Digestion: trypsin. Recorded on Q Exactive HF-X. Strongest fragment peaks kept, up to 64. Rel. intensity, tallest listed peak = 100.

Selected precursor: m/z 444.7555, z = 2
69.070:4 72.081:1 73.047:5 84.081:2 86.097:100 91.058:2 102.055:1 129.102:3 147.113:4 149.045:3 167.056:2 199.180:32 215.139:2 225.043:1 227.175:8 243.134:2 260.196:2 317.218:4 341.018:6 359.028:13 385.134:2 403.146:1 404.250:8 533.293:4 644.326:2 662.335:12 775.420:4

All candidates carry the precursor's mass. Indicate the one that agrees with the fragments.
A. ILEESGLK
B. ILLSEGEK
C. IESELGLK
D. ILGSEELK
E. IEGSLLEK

Final answer: A, ILEESGLK.

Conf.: firm, 99%
Matched peaks:
| m/z | ion |
|---|---|
| 84.081 | K-17 immonium |
| 86.097 | L/I immonium |
| 102.055 | E immonium |
| 129.102 | y1-18 |
| 147.113 | y1 |
| 199.180 | a2 |
| 215.139 | int(LE-28) |
| 227.175 | b2 |
| 243.134 | int(LE) |
| 260.196 | y2 |
| 317.218 | y3 |
| 403.146 | int(EESG) |
| 404.250 | y4 |
| 533.293 | y5 |
| 644.326 | y6-18 |
| 662.335 | y6 |
| 775.420 | y7 |